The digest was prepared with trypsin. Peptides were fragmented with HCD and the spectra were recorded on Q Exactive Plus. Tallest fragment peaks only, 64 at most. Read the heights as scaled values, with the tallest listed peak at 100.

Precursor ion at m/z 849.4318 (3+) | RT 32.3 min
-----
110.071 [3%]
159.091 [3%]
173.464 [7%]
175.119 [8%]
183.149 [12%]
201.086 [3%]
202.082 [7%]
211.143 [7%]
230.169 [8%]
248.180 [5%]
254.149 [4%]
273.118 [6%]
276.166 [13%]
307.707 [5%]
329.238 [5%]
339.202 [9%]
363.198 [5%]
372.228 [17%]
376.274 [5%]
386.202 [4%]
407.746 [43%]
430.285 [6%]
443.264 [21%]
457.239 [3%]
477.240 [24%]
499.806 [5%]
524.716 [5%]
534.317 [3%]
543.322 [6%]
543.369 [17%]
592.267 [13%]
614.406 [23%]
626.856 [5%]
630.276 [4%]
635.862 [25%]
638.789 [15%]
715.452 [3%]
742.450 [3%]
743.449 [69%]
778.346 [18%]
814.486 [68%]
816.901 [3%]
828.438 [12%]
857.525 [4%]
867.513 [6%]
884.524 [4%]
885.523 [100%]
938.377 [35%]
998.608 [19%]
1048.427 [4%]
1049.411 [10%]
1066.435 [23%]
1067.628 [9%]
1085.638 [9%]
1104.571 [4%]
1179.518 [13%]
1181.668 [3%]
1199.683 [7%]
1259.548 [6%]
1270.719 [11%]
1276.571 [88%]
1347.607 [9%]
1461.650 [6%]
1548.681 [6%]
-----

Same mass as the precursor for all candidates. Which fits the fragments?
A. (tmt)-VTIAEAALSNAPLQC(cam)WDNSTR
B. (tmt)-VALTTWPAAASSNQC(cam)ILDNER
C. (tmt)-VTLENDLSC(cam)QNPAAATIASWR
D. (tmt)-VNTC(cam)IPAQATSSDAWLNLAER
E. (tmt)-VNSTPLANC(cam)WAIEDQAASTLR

(A)
For the b and y ions, the match counts are 25 for A, 5 for B, 4 for C, 3 for D and 2 for E.

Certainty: confident
Interpreted peaks: 159.091 is imm. W, 175.119 is y1, 183.149 is int(PL-CO), 201.086 is int(AE), 202.082 is int(SN), 211.143 is int(PL), 230.169 is cleaved tag, 273.118 is int(SNA), 276.166 is y2, 329.238 is b1, 339.202 is int(PLQ), 363.198 is y3, 386.202 is int(ALSN), 430.285 is b2, 477.240 is y4, 524.716 is y8-H2O(2+), 543.369 is b3, 592.267 is y5, 614.406 is b4, 630.276 is y10-NH3(2+), 638.789 is y10(2+), 715.452 is a5, 743.449 is b5, 778.346 is y6, 814.486 is b6, 857.525 is a7, 867.513 is b7-H2O, 885.523 is b7, 938.377 is y7, 998.608 is b8, 1048.427 is y8-H2O, 1049.411 is y8-NH3, 1066.435 is y8, 1067.628 is b9-H2O, 1085.638 is b9, 1179.518 is y9, 1181.668 is b10-H2O, 1199.683 is b10, 1259.548 is y10-NH3, 1270.719 is b11, 1276.571 is y10, 1347.607 is y11, 1461.650 is y12, 1548.681 is y13